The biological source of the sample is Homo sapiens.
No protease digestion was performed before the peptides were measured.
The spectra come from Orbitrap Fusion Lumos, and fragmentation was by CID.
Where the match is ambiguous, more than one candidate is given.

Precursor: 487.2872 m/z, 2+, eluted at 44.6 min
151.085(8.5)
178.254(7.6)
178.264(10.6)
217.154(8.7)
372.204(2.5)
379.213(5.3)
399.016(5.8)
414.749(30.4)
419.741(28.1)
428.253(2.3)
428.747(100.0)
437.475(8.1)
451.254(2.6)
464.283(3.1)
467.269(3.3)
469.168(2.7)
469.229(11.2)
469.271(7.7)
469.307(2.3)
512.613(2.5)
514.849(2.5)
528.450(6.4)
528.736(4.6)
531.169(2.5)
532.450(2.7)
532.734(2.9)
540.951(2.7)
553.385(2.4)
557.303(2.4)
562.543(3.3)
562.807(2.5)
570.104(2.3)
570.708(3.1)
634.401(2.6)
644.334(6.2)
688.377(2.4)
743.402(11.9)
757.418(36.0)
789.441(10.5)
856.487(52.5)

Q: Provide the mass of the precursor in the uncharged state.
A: From (m/z − 1.00728) × 2 we get 972.560 Da.

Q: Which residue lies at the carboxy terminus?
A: V (valine).

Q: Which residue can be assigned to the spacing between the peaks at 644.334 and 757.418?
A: Subtraction gives 113.084, which matches the residue mass of leucine or isoleucine (L/I) (113.084).

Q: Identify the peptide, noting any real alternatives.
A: ALSRESLVV
How sure: 0.98

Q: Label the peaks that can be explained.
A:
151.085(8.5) unassigned
178.254(7.6) unassigned
178.264(10.6) unassigned
217.154(8.7) y(2)
372.204(2.5) unassigned
379.213(5.3) b(7)(2+)
399.016(5.8) unassigned
414.749(30.4) unassigned
419.741(28.1) b(8)-H2O(2+)
428.253(2.3) unassigned
428.747(100.0) b(8)(2+)
437.475(8.1) unassigned
451.254(2.6) unassigned
464.283(3.1) unassigned
467.269(3.3) unassigned
469.168(2.7) unassigned
469.229(11.2) unassigned
469.271(7.7) unassigned
469.307(2.3) unassigned
512.613(2.5) unassigned
514.849(2.5) unassigned
528.450(6.4) unassigned
528.736(4.6) unassigned
531.169(2.5) unassigned
532.450(2.7) unassigned
532.734(2.9) unassigned
540.951(2.7) unassigned
553.385(2.4) unassigned
557.303(2.4) b(5)
562.543(3.3) unassigned
562.807(2.5) unassigned
570.104(2.3) unassigned
570.708(3.1) unassigned
634.401(2.6) unassigned
644.334(6.2) b(6)
688.377(2.4) unassigned
743.402(11.9) unassigned
757.418(36.0) b(7)
789.441(10.5) y(7)
856.487(52.5) b(8)

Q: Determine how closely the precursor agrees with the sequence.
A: Using the theoretical m/z of 487.2875, one obtains an error of -0.6 ppm.

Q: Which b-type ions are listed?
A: b5, b6, b7 and b8.

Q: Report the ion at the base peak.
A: The m/z 428.747 peak is b(8)(2+), meaning the first 8 residues (ALSRESLV), charge 2+.